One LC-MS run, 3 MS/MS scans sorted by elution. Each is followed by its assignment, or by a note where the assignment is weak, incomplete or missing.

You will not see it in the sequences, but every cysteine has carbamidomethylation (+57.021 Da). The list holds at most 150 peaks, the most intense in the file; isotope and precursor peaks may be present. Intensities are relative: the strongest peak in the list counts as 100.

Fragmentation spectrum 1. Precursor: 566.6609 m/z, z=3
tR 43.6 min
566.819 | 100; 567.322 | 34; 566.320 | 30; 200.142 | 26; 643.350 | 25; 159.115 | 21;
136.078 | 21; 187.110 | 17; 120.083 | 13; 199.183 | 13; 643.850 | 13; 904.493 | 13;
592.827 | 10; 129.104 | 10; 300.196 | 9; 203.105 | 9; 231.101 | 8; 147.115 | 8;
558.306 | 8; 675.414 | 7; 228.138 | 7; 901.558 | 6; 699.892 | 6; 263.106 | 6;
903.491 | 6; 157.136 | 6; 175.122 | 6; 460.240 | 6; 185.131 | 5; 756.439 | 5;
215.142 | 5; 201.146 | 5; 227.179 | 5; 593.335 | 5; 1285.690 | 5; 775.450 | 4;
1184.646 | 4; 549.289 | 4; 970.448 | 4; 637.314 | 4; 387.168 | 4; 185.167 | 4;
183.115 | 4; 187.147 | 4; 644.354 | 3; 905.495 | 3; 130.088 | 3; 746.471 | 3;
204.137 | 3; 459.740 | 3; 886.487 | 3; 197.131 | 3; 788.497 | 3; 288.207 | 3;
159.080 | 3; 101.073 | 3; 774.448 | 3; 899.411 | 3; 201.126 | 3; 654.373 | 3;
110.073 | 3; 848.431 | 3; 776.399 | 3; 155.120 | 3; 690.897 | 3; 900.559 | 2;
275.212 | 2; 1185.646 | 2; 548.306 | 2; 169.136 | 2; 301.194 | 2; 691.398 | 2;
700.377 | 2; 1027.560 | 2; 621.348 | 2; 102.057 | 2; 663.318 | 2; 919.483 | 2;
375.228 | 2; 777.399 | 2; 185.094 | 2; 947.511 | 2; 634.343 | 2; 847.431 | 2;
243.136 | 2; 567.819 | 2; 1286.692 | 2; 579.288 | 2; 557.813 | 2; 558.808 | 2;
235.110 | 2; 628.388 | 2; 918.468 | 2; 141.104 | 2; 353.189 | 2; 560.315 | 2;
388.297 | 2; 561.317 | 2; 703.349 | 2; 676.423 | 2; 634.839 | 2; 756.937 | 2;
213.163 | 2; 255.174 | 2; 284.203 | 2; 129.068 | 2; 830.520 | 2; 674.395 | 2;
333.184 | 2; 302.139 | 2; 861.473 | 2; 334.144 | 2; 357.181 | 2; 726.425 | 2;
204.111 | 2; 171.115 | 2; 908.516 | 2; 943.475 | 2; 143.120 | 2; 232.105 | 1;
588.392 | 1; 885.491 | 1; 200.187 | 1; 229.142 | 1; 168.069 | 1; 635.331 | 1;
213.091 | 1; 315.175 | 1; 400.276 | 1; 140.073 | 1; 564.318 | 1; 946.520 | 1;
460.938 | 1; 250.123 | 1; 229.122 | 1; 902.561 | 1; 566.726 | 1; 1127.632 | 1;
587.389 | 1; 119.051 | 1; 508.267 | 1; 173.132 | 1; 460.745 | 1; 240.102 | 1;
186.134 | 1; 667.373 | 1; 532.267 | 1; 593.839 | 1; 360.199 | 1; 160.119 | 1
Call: SVLITGGN[-17.0265]GQLGTELKK (0.50); SVLITGGNGQ[-17.0265]LGTELKK (0.20); another sequence or form (0.30)
The peaks do not settle the modification site.
Peak assignments, assuming the first:
147.12: y1 +K
275.21: y2 +K
388.30: y3 +L
675.41: y6 +GTE
788.50: y7 +L
1127.63: y11
564.32: y11²⁺
1184.65: y12 +G
592.83: y12²⁺
1285.69: y13 +T
643.35: y13²⁺
699.89: y14²⁺ +I
756.44: y15²⁺ +L
187.11: b2 +SV
300.20: b3 +L
129.10: y1-H2O
130.09: y1-NH3
634.34: y13-H2O²⁺
159.12: a2
101.07: immonium Q
102.06: immonium E
160.12: a2 iso1
634.84: y13-H2O²⁺ iso1
643.85: y13²⁺ iso1
644.35: y13²⁺ iso2
676.42: y6 iso1
756.94: y15²⁺ iso1
1185.65: y12 iso1
1286.69: y13 iso1

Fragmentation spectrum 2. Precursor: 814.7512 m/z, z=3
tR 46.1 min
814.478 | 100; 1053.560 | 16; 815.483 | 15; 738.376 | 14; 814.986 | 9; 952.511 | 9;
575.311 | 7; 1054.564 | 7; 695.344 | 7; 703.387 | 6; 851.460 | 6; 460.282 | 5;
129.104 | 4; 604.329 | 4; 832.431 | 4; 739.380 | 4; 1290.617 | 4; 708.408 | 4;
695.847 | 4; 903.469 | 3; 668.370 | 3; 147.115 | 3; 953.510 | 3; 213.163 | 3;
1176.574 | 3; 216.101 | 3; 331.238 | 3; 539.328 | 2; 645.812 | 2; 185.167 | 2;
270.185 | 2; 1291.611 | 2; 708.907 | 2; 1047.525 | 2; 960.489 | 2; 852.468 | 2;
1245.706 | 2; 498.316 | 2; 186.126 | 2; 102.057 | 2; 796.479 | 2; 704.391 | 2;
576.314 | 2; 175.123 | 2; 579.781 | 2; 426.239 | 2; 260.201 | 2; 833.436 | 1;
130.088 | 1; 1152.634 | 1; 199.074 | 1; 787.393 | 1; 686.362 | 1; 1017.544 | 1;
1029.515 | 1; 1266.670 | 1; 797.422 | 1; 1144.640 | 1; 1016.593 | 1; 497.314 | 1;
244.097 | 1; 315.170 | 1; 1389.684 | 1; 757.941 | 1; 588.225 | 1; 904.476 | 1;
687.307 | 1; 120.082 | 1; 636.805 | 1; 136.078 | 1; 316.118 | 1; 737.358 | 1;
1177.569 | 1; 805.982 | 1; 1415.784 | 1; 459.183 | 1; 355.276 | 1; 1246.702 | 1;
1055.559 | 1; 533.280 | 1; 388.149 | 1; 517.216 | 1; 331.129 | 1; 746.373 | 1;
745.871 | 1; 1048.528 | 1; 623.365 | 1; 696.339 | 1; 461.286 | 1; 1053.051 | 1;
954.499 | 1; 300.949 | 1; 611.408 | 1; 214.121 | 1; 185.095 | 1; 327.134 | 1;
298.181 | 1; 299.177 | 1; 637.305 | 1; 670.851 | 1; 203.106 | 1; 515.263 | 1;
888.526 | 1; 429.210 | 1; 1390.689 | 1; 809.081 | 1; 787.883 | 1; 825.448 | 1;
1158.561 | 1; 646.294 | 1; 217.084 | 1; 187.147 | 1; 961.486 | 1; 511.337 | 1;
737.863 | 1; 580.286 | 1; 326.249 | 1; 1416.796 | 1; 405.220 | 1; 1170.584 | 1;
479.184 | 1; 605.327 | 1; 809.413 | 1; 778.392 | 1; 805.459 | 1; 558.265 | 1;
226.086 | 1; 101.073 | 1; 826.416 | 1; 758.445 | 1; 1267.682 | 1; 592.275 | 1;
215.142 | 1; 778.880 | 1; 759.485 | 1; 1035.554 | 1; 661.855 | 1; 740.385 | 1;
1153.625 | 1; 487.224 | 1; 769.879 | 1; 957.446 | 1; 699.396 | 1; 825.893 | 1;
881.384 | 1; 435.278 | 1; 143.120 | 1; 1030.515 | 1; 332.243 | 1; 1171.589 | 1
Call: KFEQAVEAGSENVTTLYN[+0.9840]EAIK (0.99)
Protein match: Small ribosomal subunit protein bS20 (rpsT, A0A2R8A1F8); Taxon: Carnobacterium divergens; Order not fixed by the main ion series: K1-E3, A5-V6
Peak assignments:
147.12: y1 +K
260.20: y2 +I
331.24: y3 +A
460.28: y4 +E
575.31: y5 +N[+0.9840]
738.38: y6 +Y
851.46: y7 +L
426.24: y7²⁺
952.51: y8 +T
1053.56: y9 +T
1152.63: y10 +V
1266.67: y11 +N
405.22: b3 +KFE
533.28: b4 +Q
703.39: b6 +AV
832.43: b7 +E
903.47: b8 +A
960.49: b9 +G
1047.53: b10 +S
1176.57: b11 +E
1290.62: b12 +N
645.81: b12²⁺
1389.68: b13 +V
695.34: b13²⁺
745.87: b14²⁺ +T
129.10: y1-H2O
130.09: y1-NH3
1035.55: y9-H2O
515.26: b4-H2O
686.36: b6-NH3
1029.52: b10-H2O
1158.56: b11-H2O
579.78: b11-H2O²⁺
636.81: b12-H2O²⁺
737.36: b14-NH3²⁺
787.39: b15-H2O²⁺
787.88: b15-NH3²⁺
809.08: p-NH3³⁺
185.10: int TT-H2O
186.13: int NV-CO
187.15: int TL-CO
199.07: int SE-H2O
203.11: int TT
214.12: int NV
215.14: int TL
216.10: int AGS
217.08: int SE
226.09: int EN-H2O
244.10: int EN
299.18: int QAV
315.17: int NVT
316.12: int N[+0.9840]EA
331.13: int SEN
388.15: int GSEN
479.18: int YN[+0.9840]EA
101.07: immonium Q
102.06: immonium E
120.08: immonium F
136.08: immonium Y
332.24: y3 iso1
461.29: y4 iso1
576.31: y5 iso1
580.29: b11-H2O²⁺ iso1
637.31: b12-H2O²⁺ iso1
695.85: b13²⁺ iso1
704.39: b6 iso1
737.86: b14-NH3²⁺ iso1
739.38: y6 iso1
740.39: y6 iso2
746.37: b14²⁺ iso1
809.41: p-NH3³⁺ iso1
833.44: b7 iso1
852.47: y7 iso1
904.48: b8 iso1
953.51: y8 iso1
961.49: b9 iso1
1030.52: b10-H2O iso1
1048.53: b10 iso1
1054.56: y9 iso1
1055.56: y9 iso2
1177.57: b11 iso1
1267.68: y11 iso1
1291.61: b12 iso1
1390.69: b13 iso1

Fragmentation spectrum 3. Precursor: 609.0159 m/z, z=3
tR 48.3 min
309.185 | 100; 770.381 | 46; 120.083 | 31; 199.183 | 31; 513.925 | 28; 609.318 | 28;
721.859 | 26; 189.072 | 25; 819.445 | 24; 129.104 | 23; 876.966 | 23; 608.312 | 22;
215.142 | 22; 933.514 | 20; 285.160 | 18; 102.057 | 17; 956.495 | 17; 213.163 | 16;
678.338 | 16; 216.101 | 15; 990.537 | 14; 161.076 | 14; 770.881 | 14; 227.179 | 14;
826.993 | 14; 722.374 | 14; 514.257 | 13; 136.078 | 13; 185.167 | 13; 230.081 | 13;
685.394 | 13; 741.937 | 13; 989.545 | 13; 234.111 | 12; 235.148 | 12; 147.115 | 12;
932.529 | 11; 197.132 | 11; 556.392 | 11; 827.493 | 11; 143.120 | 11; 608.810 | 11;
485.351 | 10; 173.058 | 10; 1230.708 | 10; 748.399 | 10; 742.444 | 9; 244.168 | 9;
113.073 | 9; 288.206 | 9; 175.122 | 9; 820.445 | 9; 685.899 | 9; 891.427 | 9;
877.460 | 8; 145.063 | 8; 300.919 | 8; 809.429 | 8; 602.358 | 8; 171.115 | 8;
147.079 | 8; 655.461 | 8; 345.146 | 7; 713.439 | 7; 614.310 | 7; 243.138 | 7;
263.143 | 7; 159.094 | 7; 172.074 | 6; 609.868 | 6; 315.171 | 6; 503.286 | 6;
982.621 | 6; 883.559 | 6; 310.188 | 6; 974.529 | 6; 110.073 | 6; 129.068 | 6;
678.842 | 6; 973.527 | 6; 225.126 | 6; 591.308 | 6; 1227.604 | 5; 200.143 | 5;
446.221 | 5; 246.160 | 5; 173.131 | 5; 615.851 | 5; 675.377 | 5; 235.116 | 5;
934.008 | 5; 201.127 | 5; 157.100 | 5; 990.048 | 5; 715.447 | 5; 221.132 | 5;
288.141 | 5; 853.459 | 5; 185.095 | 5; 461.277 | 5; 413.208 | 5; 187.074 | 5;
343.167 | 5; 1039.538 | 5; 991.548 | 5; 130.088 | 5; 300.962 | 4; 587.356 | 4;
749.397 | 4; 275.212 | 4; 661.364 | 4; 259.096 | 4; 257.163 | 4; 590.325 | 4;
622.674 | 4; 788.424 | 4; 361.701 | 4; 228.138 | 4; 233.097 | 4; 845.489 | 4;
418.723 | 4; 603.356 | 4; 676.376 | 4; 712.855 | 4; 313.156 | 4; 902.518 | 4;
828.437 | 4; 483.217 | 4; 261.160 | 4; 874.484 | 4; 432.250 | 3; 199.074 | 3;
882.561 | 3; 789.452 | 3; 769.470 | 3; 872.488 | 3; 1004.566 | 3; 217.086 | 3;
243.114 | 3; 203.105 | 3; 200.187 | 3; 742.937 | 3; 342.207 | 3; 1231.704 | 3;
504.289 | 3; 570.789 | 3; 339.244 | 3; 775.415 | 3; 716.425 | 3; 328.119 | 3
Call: [+43.0058]-EGLLNDDKELVAPIKK (0.40); another sequence or form (0.60)
Peak assignments:
147.12: y1 +K
275.21: y2 +K
485.35: y4 +PI
556.39: y5 +A
655.46: y6 +V
685.39: y12²⁺
741.94: y13²⁺ +L
826.99: y15²⁺ +GL
173.06: b1 +[+43.0058]-E
230.08: b2 +G
343.17: b3 +L
129.10: y1-H2O
130.09: y1-NH3
145.06: a1
315.17: a3
102.06: immonium E
685.90: y12²⁺ iso1
742.44: y13²⁺ iso1
827.49: y15²⁺ iso1

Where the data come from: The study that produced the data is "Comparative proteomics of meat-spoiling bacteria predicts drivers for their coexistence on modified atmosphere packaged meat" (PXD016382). Experimental condition: material: bacterial cells; medium: meat simulation medium; time: exponential growth phase. Digestion of the proteins employed trypsin. Instrument used: Q Exactive HF-X. Fragmentation used: HCD.